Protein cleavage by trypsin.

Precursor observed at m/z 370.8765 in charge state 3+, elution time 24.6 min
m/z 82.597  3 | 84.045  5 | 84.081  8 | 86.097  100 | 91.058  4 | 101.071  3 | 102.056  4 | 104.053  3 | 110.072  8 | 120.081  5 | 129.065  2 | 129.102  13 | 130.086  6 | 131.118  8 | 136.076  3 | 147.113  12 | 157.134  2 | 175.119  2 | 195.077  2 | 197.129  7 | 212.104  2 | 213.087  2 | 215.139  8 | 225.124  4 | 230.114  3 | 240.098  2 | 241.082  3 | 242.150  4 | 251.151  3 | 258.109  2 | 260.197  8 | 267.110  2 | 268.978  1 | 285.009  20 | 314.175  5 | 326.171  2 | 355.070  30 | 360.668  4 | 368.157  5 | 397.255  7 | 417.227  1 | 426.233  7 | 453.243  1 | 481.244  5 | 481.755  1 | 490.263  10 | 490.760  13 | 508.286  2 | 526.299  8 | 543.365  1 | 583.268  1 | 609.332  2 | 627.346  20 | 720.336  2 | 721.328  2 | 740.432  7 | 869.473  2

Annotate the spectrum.
147.11: y1
260.20: y2
397.26: y3
526.30: y4
627.35: y5
314.18: y5++
740.43: y6
869.47: y7
242.15: b2
129.10: y1-H2O
130.09: y1-NH3
508.29: y4-H2O
609.33: y5-H2O
426.23: y7-H2O++
490.26: y8-H2O++
490.76: y8-NH3++
225.12: b2-NH3
197.13: int(LT-H2O)
215.14: int(LT)
230.11: int(QE-CO)
240.10: int(QE-H2O)
251.15: int(HL)
258.11: int(QE)
267.11: int(EH)
368.16: int(TEH)
481.24: int(LTEH)
84.05: Imm-E-H2O
84.08: Imm-K-NH3
86.10: Imm-L/I
101.07: Imm-Q
102.06: Imm-E
110.07: Imm-H

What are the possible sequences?
IQELTEHLK (confidence 99%)

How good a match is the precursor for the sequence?
The computed m/z is 370.8766; the error is therefore -0.4 ppm.

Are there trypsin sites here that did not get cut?
Missed sites: 0.